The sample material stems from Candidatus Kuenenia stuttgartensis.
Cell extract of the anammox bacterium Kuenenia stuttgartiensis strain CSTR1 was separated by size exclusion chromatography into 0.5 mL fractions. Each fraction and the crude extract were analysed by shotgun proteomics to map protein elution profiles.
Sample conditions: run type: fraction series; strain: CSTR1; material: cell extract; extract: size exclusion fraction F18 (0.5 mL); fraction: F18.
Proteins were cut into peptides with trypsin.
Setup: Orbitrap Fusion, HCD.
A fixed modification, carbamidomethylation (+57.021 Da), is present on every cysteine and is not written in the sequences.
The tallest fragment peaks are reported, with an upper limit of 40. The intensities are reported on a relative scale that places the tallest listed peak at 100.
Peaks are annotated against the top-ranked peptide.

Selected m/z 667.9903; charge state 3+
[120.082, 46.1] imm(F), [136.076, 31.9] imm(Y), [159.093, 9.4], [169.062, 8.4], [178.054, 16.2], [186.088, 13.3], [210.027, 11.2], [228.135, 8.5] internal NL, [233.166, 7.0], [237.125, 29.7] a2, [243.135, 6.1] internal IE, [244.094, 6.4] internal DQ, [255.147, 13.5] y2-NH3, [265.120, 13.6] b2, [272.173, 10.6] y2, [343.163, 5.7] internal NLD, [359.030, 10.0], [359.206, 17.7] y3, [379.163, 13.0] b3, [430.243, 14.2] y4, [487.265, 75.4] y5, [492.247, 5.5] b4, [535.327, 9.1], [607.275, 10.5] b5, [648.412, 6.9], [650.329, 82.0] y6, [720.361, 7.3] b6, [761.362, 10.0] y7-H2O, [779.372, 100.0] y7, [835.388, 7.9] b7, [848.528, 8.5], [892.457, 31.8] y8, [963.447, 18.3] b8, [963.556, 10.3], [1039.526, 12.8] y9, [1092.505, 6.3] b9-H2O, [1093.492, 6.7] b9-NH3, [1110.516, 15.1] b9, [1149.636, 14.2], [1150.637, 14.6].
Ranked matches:
- TYNLDLDQFIEYGASPR: confident
Mods: none
Mass error: +0.5 ppm
Explained intensity: 81%
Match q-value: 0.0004
Protein's organism: Kuenenia stuttgartiensis
Neutral mass: 2000.949 Da
Order not fixed by the main ion series: T1-Y2, P16-R17